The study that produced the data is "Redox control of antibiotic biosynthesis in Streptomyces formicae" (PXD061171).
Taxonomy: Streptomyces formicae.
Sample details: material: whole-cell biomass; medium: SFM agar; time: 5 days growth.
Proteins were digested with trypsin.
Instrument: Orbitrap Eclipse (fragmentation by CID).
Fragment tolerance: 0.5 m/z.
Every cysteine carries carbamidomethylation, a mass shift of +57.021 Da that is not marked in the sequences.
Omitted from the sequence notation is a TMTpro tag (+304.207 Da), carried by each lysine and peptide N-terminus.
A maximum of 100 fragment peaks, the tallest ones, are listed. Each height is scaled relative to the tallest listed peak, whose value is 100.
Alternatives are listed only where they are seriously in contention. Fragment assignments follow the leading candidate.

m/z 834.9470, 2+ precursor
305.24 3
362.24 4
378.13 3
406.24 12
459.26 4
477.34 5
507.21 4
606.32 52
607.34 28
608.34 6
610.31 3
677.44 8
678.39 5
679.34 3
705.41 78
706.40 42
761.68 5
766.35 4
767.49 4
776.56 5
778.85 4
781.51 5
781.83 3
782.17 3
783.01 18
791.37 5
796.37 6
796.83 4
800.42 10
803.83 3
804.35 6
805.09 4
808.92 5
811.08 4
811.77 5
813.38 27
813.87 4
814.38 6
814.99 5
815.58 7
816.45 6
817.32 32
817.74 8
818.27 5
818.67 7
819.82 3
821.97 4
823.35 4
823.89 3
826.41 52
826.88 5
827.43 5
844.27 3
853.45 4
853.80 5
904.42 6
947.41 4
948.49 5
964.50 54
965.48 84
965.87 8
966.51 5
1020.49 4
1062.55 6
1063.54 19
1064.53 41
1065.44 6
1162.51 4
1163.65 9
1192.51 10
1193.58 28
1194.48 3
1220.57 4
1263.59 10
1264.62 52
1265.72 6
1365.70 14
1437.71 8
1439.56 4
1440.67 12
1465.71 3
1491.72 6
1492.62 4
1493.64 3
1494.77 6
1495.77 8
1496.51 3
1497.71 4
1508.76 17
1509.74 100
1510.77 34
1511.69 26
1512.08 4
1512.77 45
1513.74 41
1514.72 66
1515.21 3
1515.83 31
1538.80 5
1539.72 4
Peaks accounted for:
305.24: y2-17
406.24: b1
459.26: b2-18
477.34: b2
507.21: y4
606.32: b3
608.34: y5
677.44: a4
705.41: b4
706.40: b4+i
766.35: y7
826.41: prec-18^2
947.41: y9-17
964.50: y9
1063.54: y10
1192.51: y11
1263.59: y12
1494.77: b12
Interpretation: TAEVPTSATGQFR
Posterior probability: 0.99
Alternatives: -
Formula: C66[13C]7H118N18[15N]2O24 | Theoretical neutral mass: 1667.8803 Da | Error: -0.5 ppm | Share of listed intensity explained: 27% | Bond coverage: 8 of 12 | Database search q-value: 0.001 | Precursor neutral mass: 1667.879 Da | Residues the ladder does not order: P5-T6, S7-A8, G10-F12